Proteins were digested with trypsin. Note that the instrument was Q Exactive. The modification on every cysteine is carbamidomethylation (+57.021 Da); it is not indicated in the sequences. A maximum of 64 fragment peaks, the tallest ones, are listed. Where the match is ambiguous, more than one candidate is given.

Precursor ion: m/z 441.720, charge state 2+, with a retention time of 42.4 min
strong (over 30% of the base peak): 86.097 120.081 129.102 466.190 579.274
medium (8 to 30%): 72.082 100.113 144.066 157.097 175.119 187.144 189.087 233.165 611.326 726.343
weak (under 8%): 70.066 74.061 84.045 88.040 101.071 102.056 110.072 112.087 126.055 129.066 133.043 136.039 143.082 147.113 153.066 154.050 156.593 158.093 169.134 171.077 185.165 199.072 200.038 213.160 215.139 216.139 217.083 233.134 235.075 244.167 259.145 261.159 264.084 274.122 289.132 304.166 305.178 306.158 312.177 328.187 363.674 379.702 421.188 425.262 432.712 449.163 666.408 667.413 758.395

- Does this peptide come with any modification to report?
  No modification to report.

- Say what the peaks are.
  {"V immonium": 72.08, "L/I immonium": 86.10, "R-17 immonium": 112.09, "F immonium": 120.08, "a2": 129.10, "C(cam) immonium": 133.04, "b2": 157.10, "y1-17": 158.09, "y1": 175.12, "int. FL-28": 233.17, "int. FL": 261.16, "int. LC": 274.12, "y2-17": 289.13, "b3": 304.17, "y2": 306.16, "y5(2+)": 363.67, "int. FLC": 421.19, "p-18(2+)": 432.71, "y3-17": 449.16, "y3": 466.19, "y4": 579.27, "y5": 726.34}

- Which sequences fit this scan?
  GVFLCMR [0.99]

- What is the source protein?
  3-oxoacyl-[acyl-carrier protein] reductase (FRAAL5306, Q0RF12), residues 117 to 123.

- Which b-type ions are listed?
  b2 and b3.

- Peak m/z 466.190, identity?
  The peak at m/z 466.190 is the ion y3, which here means the last 3 residues (CMR), charge 1+.